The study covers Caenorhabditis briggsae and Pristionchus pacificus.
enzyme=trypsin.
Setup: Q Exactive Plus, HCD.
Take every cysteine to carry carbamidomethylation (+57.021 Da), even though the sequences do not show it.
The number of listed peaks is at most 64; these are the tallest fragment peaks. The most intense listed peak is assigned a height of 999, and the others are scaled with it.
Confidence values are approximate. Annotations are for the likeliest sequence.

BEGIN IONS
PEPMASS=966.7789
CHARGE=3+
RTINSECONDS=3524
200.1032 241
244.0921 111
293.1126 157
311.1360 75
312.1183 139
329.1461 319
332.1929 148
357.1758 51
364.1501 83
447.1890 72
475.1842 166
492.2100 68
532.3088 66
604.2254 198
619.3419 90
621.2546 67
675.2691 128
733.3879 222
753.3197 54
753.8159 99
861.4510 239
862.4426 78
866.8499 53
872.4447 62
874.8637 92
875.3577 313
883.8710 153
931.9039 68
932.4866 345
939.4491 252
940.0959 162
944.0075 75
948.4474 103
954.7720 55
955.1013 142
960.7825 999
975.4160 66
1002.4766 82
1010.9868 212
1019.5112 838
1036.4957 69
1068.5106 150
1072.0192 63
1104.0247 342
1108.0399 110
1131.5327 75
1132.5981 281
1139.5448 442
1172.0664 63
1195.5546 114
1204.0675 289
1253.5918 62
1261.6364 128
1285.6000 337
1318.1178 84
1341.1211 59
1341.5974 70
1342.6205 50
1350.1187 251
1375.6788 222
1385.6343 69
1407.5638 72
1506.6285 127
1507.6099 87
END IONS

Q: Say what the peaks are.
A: b2 (200.1032), int DQ (244.0921), int EY (293.1126), b3-H2O (311.1360), b3-NH3 (312.1183), b3 (329.1461), y4 (332.1929), int NEL (357.1758), int AEY (364.1501), b4-NH3 (475.1842), b4 (492.2100), y6 (532.3088), b5-NH3 (604.2254), y7 (619.3419), b5 (621.2546), b6-NH3 (675.2691), y8 (733.3879), b13-H2O^2+ (753.3197), b13-NH3^2+ (753.8159), y9 (861.4510), b15-H2O^2+ (874.8637), b15-NH3^2+ (875.3577), b15^2+ (883.8710), b16-NH3^2+ (931.9039), y10 (932.4866), prec-H2O^3+ (960.7825), b17-NH3^2+ (975.4160), y11-NH3 (1002.4766), y19^2+ (1010.9868), y11 (1019.5112), y20^2+ (1068.5106), y21-CH4SO^2+ (1072.0192), y21^2+ (1104.0247), y12 (1132.5981), y22^2+ (1139.5448), y23-CH4SO^2+ (1172.0664), y23-NH3^2+ (1195.5546), y23^2+ (1204.0675), y24-CH4SO^2+ (1253.5918), y13 (1261.6364), y24^2+ (1285.6000), y25-CH4SO^2+ (1318.1178), y25-H2O^2+ (1341.1211), y25-NH3^2+ (1341.5974), y25^2+ (1350.1187), y14 (1375.6788), y26^2+ (1385.6343), b12-NH3 (1407.5638), b13-NH3 (1506.6285)

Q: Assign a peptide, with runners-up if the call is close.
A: QAEYEAADM(ox)RDQVNELSAQNSSLGGAK
Reliability: very high, 99%

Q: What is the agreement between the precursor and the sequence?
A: We calculate m/z 966.7772, so the error is +1.8 ppm.

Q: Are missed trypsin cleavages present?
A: 1 skipped, after R10.

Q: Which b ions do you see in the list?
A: b2, b3, b4, b5 and b15.

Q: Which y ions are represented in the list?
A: y4, y6, y7, y8, y9, y10, y11, y12, y13, y14, y19, y20, y21, y22, y23, y24, y25 and y26.